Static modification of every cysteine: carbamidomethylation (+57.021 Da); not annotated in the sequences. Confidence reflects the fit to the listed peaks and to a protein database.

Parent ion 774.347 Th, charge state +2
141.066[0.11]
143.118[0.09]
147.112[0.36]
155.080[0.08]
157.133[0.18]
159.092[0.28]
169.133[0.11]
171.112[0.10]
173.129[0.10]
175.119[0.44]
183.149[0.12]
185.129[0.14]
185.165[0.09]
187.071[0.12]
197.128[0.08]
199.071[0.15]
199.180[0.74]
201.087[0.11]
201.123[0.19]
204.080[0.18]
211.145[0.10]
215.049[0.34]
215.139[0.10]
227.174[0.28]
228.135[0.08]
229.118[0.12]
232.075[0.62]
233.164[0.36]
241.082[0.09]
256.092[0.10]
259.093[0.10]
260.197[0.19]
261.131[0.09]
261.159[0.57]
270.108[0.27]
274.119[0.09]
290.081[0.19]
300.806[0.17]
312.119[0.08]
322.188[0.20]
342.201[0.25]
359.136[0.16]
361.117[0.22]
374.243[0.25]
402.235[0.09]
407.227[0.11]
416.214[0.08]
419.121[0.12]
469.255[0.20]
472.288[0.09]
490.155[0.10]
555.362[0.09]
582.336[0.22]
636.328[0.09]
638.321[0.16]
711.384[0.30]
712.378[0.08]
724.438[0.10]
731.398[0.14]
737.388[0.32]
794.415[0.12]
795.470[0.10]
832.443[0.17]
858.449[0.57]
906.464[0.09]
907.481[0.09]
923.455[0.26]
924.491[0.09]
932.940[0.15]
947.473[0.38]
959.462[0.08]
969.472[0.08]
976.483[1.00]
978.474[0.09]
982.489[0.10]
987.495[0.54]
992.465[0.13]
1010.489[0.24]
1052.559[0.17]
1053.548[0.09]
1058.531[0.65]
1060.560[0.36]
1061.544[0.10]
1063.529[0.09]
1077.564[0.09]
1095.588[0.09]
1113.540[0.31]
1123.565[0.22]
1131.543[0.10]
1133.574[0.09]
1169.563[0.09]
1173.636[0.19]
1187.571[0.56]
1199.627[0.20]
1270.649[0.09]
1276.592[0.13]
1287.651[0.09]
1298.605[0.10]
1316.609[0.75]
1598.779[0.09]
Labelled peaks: 175.119 [y_1]; 204.080 [a_2]; 232.075 [b_2]; 322.188 [y_2]; 361.117 [b_3]; 419.121 [internal-CEE]; 469.255 [y_3]; 490.155 [b_4]; 582.336 [y_4]; 711.384 [y_5]; 858.449 [y_6]; 969.472 [y_7-18]; 987.495 [y_7]; 1058.531 [y_8]; 1169.563 [y_9-18]; 1187.571 [y_9]; 1298.605 [y_10-18]; 1316.609 [y_10]
Top hit: ACEEAEFELFFR, 99%
Modifications: only the fixed ones; Chemical formula: C70H98N16O22S; Explained intensity: 30%; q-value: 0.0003; Measured neutral mass: 1546.679 Da

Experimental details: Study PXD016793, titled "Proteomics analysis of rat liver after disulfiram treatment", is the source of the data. The material is from Rattus norvegicus. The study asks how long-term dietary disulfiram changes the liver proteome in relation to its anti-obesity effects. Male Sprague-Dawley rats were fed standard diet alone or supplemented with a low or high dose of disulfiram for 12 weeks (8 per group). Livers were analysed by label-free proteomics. Sample conditions: strain: Sprague-Dawley; material: liver; treatment: disulfiram; dose: 100 mg/kg body weight; medium: standard diet; time: 12 weeks. The protease used was trypsin. Setup: Q Exactive, HCD.